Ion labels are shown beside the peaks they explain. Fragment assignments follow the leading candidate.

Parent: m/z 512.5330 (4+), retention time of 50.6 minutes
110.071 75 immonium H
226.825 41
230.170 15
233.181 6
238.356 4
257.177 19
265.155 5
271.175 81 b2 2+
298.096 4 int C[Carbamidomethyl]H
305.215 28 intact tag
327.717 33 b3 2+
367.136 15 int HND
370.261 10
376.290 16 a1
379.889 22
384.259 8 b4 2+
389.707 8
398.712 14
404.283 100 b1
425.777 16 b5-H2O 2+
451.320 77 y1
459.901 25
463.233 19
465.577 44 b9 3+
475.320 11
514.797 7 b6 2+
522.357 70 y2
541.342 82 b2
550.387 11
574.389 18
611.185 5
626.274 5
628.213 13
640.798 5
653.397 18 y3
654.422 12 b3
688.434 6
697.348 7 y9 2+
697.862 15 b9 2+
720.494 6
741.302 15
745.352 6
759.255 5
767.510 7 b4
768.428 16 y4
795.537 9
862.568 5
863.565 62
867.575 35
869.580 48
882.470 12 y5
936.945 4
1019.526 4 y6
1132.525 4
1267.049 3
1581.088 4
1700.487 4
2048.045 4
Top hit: [TMTpro]-VHLITC[Carbamidomethyl]HNDMAK[TMTpro]
Estimated confidence: high
Lower-ranked matches: none close
Modifications: a TMTpro tag on the N-terminus, carbamidomethylation on C6 and a TMTpro tag on K12; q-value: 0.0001; Measured neutral mass: 2046.103 Da

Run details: Peptides were generated by digestion with trypsin. Data were collected on Orbitrap Fusion Lumos.